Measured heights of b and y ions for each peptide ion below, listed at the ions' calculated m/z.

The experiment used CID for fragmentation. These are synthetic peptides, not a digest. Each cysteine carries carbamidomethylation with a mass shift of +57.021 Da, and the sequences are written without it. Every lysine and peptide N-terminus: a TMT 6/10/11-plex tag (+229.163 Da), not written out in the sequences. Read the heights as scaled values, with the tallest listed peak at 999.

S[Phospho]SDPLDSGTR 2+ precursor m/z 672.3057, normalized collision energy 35
MZ:333.19 intensity:10 label:y3
MZ:397.17 intensity:50 label:b1
MZ:420.22 intensity:629 label:y4
MZ:474.23 intensity:20 label:y9²⁺
MZ:484.20 intensity:140 label:b2
MZ:535.25 intensity:40 label:y5
MZ:599.23 intensity:659 label:b3
MZ:648.33 intensity:80 label:y6
MZ:745.38 intensity:999 label:y7
MZ:809.36 intensity:30 label:b5
MZ:860.41 intensity:30 label:y8
MZ:924.39 intensity:370 label:b6
MZ:947.44 intensity:70 label:y9
MZ:1169.49 intensity:20 label:b9

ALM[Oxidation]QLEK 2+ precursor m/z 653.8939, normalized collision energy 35
MZ:301.21 intensity:340 label:b1
MZ:376.28 intensity:999 label:y1
MZ:414.29 intensity:420 label:b2
MZ:447.25 intensity:250 label:y5²⁺
MZ:503.79 intensity:20 label:y6²⁺
MZ:505.32 intensity:350 label:y2
MZ:561.33 intensity:150 label:b3
MZ:618.40 intensity:330 label:y3
MZ:689.39 intensity:140 label:b4
MZ:746.46 intensity:330 label:y4
MZ:802.47 intensity:230 label:b5
MZ:893.50 intensity:300 label:y5
MZ:931.51 intensity:779 label:b6
MZ:1006.58 intensity:250 label:y6

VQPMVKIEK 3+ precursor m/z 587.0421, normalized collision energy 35
MZ:188.64 intensity:10 label:y1²⁺
MZ:329.24 intensity:340 label:b1
MZ:376.28 intensity:140 label:y1
MZ:457.30 intensity:420 label:b2
MZ:488.33 intensity:120 label:y4²⁺
MZ:505.32 intensity:130 label:y2
MZ:537.87 intensity:70 label:y5²⁺
MZ:571.36 intensity:250 label:b6²⁺
MZ:603.39 intensity:40 label:y6²⁺
MZ:618.40 intensity:130 label:y3
MZ:627.90 intensity:80 label:b7²⁺
MZ:651.91 intensity:999 label:y7²⁺
MZ:685.39 intensity:30 label:b4
MZ:692.43 intensity:240 label:b8²⁺
MZ:715.94 intensity:539 label:y8²⁺
MZ:784.46 intensity:70 label:b5
MZ:975.66 intensity:30 label:y4
MZ:1302.82 intensity:10 label:y7

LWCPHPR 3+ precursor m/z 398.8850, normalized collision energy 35
MZ:175.12 intensity:70 label:y1
MZ:205.12 intensity:40 label:y3²⁺
MZ:253.65 intensity:250 label:y4²⁺
MZ:272.17 intensity:549 label:y2
MZ:333.66 intensity:20 label:y5²⁺
MZ:343.25 intensity:140 label:b1
MZ:409.23 intensity:140 label:y3
MZ:426.70 intensity:20 label:y6²⁺
MZ:462.24 intensity:190 label:b5²⁺
MZ:506.28 intensity:999 label:y4
MZ:529.33 intensity:190 label:b2
MZ:666.31 intensity:30 label:y5
MZ:689.36 intensity:270 label:b3

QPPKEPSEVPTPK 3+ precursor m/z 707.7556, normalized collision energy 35
MZ:358.23 intensity:220 label:b1
MZ:376.28 intensity:20 label:y1
MZ:455.28 intensity:30 label:b2
MZ:473.33 intensity:230 label:y2
MZ:519.82 intensity:150 label:b5²⁺
MZ:552.33 intensity:10 label:b3
MZ:574.38 intensity:20 label:y3
MZ:611.86 intensity:30 label:b7²⁺
MZ:671.43 intensity:390 label:y4
MZ:676.38 intensity:440 label:b8²⁺
MZ:725.92 intensity:350 label:b9²⁺
MZ:770.50 intensity:70 label:y5
MZ:774.45 intensity:20 label:b10²⁺
MZ:785.47 intensity:30 label:y10²⁺
MZ:824.97 intensity:60 label:b11²⁺
MZ:833.99 intensity:50 label:y11²⁺
MZ:873.50 intensity:60 label:b12²⁺
MZ:882.52 intensity:999 label:y12²⁺
MZ:899.54 intensity:10 label:y6
MZ:1038.63 intensity:20 label:b5
MZ:1083.62 intensity:80 label:y8
MZ:1450.83 intensity:10 label:b9